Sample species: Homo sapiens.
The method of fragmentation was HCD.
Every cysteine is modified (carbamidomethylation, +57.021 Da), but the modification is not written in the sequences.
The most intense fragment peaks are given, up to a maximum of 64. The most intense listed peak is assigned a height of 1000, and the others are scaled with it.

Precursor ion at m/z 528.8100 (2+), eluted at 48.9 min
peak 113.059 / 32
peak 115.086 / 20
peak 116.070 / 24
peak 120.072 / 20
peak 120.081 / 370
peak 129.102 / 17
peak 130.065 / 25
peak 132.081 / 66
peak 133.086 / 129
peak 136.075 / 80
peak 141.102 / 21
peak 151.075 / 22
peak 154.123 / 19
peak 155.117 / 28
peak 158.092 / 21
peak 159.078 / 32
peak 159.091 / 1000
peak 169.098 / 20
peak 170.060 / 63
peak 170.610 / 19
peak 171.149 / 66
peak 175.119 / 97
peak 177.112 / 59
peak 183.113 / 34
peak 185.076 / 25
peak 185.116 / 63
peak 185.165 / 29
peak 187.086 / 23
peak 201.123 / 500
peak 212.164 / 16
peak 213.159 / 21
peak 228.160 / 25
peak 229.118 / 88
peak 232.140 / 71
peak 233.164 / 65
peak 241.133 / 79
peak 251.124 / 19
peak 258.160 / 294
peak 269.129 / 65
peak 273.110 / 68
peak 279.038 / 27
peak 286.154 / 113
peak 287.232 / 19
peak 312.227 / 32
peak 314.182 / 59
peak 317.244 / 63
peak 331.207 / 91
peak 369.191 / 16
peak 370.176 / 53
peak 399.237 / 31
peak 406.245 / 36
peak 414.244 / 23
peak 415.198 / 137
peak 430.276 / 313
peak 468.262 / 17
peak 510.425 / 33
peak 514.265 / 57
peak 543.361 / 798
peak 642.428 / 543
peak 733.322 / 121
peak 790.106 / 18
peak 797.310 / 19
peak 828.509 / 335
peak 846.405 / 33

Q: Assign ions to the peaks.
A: 159.09 is imm W, 543.36 is y_5, 642.43 is y_6, 201.12 is a_2, 828.51 is y_7, 430.28 is y_4, 258.16 is internal WV-CO, 415.20 is b_3, 286.15 is internal WV, 175.12 is y_1, 331.21 is y_3, 229.12 is b_2, 232.14 is y_2, 314.18 is y_3-NH3, 514.27 is b_4, 406.25 is y_7-NH3++, 312.23 is internal VLV, 399.24 is internal LWV, 185.17 is internal VL-CO, 158.09 is y_1-NH3, 213.16 is internal VL

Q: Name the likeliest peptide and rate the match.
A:
* N(+0.98)LWVLVVGR, probability 0.90